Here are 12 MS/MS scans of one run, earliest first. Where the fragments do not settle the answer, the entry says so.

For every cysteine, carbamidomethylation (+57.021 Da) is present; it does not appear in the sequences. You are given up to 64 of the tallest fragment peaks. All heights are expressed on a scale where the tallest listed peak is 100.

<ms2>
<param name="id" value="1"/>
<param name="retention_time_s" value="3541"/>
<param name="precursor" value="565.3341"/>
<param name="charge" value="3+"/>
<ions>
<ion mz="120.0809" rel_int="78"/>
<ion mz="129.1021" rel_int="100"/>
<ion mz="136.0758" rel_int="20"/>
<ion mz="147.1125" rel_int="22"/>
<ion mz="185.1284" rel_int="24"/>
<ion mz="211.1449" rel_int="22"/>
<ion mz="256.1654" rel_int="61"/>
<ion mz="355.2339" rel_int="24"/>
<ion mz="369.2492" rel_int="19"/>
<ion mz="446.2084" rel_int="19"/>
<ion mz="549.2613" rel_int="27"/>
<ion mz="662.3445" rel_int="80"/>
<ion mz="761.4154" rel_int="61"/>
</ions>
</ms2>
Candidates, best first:
- IALADPKEETRPLLK, possible
Ions assigned:
147.1125  y1
185.1284  b2
369.2492  b4
129.1021  y1-18
355.2339  y6-18^2

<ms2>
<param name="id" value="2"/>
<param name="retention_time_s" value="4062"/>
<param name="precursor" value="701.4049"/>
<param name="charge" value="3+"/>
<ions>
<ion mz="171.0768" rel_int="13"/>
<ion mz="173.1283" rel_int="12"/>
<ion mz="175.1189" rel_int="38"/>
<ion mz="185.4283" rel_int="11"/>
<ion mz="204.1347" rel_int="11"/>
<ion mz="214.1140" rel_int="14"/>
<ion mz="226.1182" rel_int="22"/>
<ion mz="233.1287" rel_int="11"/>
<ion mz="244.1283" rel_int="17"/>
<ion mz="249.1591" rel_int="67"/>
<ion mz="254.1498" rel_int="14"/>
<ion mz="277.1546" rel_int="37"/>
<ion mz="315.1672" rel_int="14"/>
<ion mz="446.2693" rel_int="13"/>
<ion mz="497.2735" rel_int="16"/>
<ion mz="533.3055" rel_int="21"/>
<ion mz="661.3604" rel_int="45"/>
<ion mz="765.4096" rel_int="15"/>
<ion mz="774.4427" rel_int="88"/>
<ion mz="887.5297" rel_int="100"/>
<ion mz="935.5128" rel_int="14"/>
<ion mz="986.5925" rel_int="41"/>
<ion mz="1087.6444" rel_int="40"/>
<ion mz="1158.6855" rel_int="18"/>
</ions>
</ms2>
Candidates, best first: not identified
Part of the spectrum fits: GSVATVLIQSGTLR (2+), giving y1 175.1189, b3 244.1283, b4 315.1672, y4 446.2693, y5 533.3055, y6 661.3604, y7 774.4427, y8 887.5297, y9 986.5925, y10 1087.6444, y11 1158.6855

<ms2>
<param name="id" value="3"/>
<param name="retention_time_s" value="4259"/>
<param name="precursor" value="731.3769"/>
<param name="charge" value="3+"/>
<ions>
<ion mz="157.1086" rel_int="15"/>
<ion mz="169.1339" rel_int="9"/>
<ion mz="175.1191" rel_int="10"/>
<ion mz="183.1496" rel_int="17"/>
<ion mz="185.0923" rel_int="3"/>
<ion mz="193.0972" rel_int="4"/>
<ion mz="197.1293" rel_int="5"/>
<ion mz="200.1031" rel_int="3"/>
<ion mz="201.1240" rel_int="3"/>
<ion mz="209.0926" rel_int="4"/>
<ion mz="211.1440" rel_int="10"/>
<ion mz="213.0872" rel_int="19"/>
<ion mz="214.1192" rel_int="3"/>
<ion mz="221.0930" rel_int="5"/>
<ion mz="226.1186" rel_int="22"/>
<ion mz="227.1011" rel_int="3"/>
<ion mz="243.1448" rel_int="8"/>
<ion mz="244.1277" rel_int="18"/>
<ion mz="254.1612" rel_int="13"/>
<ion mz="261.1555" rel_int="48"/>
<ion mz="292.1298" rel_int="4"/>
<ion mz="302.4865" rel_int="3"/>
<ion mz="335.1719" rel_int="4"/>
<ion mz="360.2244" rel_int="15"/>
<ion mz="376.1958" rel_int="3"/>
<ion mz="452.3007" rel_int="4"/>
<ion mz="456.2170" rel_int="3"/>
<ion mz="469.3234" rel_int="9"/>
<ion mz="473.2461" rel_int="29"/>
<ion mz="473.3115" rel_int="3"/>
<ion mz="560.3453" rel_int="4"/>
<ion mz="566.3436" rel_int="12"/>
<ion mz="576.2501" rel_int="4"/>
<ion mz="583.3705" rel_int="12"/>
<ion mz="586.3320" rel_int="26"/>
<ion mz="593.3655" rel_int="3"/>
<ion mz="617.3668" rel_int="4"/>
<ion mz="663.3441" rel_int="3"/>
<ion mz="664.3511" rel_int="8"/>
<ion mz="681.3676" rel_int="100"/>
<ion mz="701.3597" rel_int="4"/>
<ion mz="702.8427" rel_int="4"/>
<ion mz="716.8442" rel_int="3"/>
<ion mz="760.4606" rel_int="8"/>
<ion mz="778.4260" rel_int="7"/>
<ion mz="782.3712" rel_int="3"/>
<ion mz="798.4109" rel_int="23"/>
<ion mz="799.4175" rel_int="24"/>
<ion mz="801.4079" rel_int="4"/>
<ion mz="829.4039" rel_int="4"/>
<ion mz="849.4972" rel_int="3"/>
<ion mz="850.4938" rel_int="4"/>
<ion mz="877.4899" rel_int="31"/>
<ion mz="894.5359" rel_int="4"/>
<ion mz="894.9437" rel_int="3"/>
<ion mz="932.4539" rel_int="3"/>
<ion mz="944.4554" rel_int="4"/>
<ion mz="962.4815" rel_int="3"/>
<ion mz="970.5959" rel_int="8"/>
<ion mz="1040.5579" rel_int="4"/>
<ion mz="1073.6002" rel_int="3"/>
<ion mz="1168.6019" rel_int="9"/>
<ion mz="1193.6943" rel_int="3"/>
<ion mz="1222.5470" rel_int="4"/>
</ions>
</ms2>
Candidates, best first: unassigned

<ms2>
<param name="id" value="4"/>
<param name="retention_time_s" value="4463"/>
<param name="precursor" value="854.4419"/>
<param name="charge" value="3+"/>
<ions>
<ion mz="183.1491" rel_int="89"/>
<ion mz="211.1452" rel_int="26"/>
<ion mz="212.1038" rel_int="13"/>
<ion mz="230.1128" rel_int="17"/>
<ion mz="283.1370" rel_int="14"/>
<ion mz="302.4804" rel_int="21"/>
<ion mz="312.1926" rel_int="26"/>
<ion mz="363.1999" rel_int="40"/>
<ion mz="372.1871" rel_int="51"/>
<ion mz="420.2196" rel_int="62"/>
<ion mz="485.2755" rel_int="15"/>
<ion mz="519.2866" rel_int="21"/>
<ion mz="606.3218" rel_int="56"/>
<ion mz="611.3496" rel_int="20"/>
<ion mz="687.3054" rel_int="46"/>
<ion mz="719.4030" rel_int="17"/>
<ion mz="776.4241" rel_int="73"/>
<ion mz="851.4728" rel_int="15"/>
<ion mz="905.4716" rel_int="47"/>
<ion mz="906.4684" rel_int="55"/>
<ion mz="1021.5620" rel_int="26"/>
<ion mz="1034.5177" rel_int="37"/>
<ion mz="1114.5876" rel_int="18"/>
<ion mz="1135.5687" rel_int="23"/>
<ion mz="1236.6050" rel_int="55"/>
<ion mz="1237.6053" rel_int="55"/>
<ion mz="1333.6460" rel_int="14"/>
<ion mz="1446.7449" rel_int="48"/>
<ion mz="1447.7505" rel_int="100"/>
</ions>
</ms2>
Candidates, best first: unassigned

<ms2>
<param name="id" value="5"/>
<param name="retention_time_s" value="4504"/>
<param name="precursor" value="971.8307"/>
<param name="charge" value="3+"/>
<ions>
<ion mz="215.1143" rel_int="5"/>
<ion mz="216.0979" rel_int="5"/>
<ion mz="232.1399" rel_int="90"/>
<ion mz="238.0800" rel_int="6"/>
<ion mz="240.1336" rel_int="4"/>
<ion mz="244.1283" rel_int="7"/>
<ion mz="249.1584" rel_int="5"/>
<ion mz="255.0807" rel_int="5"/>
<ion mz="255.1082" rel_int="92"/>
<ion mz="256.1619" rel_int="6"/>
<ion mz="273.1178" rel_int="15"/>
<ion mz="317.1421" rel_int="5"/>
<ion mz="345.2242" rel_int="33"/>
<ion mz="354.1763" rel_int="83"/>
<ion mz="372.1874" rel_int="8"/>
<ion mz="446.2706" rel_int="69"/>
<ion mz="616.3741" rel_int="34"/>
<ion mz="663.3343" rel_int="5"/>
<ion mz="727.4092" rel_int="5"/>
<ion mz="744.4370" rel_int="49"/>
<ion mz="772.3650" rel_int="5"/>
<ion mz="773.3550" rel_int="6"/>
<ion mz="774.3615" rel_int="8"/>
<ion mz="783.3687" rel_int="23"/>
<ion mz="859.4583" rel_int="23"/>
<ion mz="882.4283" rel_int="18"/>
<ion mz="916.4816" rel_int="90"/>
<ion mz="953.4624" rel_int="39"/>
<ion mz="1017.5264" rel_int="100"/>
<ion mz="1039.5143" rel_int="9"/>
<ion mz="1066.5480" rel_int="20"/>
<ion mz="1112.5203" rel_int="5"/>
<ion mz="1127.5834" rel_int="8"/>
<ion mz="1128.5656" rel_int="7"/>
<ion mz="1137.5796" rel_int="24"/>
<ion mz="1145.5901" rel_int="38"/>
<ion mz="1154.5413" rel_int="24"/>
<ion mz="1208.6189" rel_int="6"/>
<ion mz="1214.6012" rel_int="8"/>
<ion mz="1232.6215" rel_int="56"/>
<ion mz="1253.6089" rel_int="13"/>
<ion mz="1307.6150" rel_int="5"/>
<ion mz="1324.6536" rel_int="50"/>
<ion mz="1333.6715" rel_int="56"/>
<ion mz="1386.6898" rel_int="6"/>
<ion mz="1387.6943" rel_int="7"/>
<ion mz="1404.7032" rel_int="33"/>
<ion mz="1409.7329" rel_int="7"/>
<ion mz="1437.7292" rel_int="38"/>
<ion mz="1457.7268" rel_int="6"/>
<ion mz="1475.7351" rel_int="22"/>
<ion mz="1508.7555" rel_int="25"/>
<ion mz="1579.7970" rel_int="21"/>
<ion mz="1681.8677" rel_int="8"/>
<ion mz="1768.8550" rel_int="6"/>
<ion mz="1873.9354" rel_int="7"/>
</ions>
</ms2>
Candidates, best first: unknown
Part of the spectrum fits: NASVPADRIDDVAIAATSQTGDQGLTLGR (3+), giving y2 232.1399, b3 273.1178, y3 345.2242, b4 372.1874, y4 446.2706, y6 616.3741, y7 744.4370, y8 859.4583, y9 916.4816, y10 1017.5264, b10 1039.5143, y11 1145.5901, b11 1154.5413, y12 1232.6215, b12 1253.6089, b13 1324.6536, y13 1333.6715, y14 1404.7032, b14 1437.7292, y15 1475.7351, b16 1579.7970

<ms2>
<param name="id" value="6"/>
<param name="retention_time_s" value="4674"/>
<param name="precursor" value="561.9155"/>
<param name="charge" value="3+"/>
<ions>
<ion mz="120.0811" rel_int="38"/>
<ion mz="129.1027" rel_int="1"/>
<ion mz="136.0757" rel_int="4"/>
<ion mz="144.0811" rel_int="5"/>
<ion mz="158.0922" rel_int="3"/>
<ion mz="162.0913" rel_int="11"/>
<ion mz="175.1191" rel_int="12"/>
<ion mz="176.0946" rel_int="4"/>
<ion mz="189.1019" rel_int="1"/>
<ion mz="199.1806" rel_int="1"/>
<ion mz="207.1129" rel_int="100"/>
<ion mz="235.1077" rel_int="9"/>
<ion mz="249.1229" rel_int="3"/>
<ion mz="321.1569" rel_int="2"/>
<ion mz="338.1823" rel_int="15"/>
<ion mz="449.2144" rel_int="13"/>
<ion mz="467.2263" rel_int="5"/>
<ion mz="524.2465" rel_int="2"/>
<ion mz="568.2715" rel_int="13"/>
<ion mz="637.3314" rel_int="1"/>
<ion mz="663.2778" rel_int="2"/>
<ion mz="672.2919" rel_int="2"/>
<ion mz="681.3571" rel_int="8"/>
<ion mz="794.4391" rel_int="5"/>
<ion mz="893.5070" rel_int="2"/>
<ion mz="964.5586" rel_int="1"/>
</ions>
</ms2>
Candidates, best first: none found

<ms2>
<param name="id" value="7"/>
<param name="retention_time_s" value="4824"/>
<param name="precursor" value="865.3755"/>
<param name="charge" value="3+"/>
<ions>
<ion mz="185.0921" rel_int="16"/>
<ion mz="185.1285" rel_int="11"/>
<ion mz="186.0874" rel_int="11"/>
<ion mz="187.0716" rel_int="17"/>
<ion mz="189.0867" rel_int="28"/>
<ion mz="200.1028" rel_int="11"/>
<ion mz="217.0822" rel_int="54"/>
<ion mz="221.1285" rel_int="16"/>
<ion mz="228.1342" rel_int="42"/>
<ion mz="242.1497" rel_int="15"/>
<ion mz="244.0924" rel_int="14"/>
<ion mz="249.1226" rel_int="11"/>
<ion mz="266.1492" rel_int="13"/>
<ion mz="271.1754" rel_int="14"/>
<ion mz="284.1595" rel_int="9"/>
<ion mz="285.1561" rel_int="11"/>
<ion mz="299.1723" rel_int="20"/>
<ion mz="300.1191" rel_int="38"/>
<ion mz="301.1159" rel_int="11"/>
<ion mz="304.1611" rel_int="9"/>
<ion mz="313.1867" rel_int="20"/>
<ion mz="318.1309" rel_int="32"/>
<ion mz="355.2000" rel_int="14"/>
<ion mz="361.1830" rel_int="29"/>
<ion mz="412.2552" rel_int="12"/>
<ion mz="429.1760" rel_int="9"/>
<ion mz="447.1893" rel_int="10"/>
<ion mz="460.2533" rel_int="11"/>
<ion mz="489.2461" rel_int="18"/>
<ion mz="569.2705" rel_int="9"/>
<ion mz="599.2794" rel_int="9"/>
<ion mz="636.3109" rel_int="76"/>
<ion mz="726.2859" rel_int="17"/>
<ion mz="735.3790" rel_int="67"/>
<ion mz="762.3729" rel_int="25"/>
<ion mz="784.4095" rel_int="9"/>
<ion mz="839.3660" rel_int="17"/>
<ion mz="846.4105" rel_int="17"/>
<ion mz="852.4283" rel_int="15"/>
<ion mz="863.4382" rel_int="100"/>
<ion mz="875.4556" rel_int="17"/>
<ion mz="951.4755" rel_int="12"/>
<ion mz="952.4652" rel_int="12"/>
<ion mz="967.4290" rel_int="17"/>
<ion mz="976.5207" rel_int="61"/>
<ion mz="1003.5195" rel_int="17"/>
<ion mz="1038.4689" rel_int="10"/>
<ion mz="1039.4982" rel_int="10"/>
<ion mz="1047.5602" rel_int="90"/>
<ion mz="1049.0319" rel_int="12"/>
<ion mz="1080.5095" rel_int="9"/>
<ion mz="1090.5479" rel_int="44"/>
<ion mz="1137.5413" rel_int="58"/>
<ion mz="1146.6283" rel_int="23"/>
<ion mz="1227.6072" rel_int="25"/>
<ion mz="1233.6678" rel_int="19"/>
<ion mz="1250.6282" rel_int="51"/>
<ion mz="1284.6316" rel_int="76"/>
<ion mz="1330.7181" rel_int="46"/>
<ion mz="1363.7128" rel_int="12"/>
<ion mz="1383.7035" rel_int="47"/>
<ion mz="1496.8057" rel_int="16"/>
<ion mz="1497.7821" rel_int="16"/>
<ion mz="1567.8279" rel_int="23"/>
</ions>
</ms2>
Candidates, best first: unassigned

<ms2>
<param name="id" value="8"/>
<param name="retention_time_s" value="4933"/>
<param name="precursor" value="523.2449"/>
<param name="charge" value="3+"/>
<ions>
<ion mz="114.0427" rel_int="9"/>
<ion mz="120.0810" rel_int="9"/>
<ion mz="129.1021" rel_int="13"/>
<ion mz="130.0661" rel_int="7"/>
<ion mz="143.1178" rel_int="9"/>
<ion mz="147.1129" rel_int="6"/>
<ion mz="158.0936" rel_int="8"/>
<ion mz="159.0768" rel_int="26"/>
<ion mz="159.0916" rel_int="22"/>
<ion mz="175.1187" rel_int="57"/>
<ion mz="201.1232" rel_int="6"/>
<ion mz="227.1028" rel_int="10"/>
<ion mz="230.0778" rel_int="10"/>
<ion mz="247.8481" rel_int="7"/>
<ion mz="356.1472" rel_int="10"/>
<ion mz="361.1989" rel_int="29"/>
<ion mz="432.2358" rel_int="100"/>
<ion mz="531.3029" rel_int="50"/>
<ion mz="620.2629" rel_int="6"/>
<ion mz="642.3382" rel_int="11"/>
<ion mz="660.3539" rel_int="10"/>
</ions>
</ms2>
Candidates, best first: unknown

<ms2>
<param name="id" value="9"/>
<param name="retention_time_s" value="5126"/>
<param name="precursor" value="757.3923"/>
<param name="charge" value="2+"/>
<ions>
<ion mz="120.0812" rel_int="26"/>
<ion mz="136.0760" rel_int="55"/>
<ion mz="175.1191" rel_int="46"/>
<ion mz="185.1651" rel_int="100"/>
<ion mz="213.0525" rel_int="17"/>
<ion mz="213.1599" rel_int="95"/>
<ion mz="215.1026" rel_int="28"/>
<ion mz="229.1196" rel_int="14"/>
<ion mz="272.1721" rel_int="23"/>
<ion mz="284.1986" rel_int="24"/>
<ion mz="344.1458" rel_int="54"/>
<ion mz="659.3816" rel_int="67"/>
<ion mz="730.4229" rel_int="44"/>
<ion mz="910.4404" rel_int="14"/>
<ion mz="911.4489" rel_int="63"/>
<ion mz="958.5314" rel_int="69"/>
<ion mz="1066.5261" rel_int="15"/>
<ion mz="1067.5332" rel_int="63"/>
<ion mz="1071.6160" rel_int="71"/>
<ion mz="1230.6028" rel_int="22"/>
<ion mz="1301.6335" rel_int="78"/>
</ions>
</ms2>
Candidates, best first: no peptide assigned
Part of the spectrum fits: VDEVIDLAGIGSVAR (2+), giving y1 175.1191, b2 215.1026, b3 344.1458, y7 659.3816, y8 730.4229, y10 958.5314, y11 1071.6160

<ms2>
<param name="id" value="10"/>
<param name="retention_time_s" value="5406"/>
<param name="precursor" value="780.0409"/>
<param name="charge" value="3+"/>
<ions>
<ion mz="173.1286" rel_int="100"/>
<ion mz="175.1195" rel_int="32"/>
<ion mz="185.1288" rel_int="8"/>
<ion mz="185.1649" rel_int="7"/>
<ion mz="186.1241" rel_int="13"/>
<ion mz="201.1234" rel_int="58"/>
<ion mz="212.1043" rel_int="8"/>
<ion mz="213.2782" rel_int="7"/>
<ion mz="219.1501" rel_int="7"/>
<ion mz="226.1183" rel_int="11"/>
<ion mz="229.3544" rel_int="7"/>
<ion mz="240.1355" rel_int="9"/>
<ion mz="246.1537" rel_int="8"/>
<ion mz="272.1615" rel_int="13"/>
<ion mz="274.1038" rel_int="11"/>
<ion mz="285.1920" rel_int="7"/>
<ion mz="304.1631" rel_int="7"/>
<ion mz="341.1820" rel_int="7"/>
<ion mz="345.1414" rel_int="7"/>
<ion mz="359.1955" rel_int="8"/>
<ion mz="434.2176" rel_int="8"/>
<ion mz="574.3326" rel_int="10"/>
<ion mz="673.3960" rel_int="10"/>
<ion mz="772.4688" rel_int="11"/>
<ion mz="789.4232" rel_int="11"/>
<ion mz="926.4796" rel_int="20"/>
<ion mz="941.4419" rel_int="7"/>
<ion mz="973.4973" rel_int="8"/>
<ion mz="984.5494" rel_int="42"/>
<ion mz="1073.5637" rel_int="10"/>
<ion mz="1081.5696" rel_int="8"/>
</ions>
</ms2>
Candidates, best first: unknown

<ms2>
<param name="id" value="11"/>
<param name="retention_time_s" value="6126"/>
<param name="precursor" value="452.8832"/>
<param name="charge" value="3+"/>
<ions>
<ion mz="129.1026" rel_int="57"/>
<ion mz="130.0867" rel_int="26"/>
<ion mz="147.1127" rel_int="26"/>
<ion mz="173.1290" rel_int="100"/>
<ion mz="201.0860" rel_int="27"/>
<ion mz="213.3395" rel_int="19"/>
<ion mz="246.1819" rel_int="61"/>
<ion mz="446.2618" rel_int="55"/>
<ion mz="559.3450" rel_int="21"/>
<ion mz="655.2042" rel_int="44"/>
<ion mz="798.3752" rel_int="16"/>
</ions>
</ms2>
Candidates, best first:
- EAGLTAYPEDYK, unlikely
Ions assigned:
147.1127  y1
201.0860  b2
129.1026  y1-18
130.0867  y1-17

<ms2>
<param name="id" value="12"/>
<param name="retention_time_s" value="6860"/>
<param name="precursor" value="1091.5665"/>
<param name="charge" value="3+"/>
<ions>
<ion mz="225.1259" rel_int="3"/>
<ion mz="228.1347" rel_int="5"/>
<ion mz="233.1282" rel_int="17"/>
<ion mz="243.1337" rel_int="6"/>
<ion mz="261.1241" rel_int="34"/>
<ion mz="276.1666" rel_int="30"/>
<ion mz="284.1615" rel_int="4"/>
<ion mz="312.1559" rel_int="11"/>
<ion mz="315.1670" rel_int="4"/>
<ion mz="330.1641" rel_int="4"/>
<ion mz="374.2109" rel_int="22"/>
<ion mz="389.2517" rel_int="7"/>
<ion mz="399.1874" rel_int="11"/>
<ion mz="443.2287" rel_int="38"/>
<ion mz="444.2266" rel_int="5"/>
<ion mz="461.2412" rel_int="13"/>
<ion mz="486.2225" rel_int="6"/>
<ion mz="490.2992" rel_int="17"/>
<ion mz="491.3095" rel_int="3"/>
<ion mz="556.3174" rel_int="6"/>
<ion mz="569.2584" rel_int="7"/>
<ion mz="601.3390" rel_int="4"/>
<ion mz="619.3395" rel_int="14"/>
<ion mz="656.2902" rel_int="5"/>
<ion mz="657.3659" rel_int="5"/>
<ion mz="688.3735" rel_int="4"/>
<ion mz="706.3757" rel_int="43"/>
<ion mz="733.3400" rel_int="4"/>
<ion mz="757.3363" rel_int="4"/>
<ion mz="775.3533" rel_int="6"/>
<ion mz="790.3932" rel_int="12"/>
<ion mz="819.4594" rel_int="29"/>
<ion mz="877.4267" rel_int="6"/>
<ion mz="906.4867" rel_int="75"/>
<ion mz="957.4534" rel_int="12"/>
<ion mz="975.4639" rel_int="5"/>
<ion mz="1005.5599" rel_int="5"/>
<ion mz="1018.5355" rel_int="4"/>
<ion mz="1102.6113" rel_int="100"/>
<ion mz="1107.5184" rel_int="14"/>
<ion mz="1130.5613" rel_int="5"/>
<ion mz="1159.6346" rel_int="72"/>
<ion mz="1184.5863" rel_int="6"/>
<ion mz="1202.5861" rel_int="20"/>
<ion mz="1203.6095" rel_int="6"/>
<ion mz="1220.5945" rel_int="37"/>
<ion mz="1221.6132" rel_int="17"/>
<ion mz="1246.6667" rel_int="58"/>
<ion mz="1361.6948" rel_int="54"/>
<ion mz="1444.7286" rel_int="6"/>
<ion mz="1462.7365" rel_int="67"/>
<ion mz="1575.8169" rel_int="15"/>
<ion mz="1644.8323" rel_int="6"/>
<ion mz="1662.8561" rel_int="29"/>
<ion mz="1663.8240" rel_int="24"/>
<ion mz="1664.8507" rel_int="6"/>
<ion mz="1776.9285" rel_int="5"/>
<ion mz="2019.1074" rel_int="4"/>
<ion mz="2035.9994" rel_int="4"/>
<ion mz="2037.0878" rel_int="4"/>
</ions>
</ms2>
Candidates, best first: unidentified

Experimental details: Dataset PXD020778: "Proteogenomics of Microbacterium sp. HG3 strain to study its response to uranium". The sample was prepared from Microbacterium sp. The sample: strain: HG3. The digestion used trypsin. Instrument | Q Exactive HF.